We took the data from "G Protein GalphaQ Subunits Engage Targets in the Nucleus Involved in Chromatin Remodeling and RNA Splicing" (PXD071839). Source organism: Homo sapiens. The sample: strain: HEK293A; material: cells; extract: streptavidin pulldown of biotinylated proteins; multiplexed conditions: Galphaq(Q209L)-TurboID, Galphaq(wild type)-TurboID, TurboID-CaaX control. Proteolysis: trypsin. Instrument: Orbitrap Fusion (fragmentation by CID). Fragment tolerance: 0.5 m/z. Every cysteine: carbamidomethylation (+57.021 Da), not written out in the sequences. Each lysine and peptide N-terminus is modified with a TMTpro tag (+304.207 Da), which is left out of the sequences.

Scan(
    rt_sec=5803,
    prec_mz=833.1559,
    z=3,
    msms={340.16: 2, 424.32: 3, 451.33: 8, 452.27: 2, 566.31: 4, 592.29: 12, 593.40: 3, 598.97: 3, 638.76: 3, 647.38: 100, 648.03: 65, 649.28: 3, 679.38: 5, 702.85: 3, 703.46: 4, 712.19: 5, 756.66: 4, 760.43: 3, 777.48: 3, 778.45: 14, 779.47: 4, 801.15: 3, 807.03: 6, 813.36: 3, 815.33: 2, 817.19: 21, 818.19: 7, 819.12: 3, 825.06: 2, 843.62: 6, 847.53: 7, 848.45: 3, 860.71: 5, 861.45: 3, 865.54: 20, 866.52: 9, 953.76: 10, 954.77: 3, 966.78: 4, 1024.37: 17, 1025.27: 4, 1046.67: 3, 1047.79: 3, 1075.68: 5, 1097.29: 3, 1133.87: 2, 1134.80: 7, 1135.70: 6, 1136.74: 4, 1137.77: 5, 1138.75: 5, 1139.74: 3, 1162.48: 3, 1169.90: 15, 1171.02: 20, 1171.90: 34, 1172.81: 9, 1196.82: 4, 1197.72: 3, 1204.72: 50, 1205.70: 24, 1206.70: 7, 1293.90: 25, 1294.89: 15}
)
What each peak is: 451.33 (y1); 566.31 (y2); 1196.82 (y5); 598.97 (y5++); 1293.90 (y6); 647.38 (y6++); 712.19 (y7++); 817.19 (y9++); 860.71 (y10++); 953.76 (y12++); 1046.67 (y14++); 592.29 (b3); 679.38 (b4); 778.45 (b5); 865.54 (b6); 1075.68 (b8); 1204.72 (b9); 966.78 (b13++); 1024.37 (b14++); 760.43 (b5-H2O); 847.53 (b6-H2O); 452.27 (y1 iso1); 593.40 (b3 iso1); 779.47 (b5 iso1); 848.45 (b6-H2O iso1); 866.52 (b6 iso1); 1197.72 (y5 iso1); 1205.70 (b9 iso1); 1294.89 (y6 iso1)
First choice: TADSVSPLEPPTKDK
P(correct): 99%
Lower-ranked matches: nothing close
Formula: C92[13C]21H188N20[15N]6O35 | Calculated monoisotopic mass: 2496.4257 Da | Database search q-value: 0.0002 | Protein: Synergin gamma (SYNRG, Q9UMZ2)